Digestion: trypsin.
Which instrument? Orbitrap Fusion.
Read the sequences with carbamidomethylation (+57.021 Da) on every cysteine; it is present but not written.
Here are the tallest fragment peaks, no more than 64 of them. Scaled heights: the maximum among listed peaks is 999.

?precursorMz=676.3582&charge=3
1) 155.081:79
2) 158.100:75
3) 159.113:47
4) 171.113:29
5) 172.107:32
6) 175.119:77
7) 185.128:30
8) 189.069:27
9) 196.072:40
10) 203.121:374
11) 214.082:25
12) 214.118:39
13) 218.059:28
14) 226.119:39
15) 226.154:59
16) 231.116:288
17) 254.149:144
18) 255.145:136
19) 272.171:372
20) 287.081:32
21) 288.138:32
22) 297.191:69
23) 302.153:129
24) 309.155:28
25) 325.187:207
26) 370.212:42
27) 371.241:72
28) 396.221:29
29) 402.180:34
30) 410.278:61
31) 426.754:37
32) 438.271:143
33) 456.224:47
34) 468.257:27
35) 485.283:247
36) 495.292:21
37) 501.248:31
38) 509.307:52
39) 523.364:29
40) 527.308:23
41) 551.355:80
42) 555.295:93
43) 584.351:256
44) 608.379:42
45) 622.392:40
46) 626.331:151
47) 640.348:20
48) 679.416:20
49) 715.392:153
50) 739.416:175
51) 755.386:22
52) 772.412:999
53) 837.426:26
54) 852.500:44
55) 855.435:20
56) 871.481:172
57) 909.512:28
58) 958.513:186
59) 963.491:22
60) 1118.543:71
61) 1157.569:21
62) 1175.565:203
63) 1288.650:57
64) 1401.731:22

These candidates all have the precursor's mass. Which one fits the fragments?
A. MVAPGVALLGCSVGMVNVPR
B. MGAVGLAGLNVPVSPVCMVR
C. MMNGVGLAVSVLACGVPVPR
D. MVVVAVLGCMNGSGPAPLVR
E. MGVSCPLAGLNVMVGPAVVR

The answer is MVAPGVALLGCSVGMVNVPR, option A.

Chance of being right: 0.99
What each peak is:
internal PG: 155.08
internal VA: 171.11
y1: 175.12
internal AL: 185.13
internal GM: 189.07
a2: 203.12
internal VN: 214.12
internal GC: 218.06
internal APG: 226.12
b2: 231.12
internal PGV: 254.15
y2-NH3: 255.15
y2: 272.17
internal VGM: 288.14
b3: 302.15
internal VAPG: 325.19
y3: 371.24
internal GMVN: 402.18
internal PGVAL: 438.27
b5: 456.22
y4-NH3: 468.26
y4: 485.28
internal PGVALL: 551.36
b6: 555.30
y5: 584.35
b7: 626.33
y6: 715.39
b8: 739.42
y7-NH3: 755.39
y7: 772.41
b9: 852.50
y8: 871.48
y9: 958.51
y10: 1118.54
y11: 1175.57
y12: 1288.65
y13: 1401.73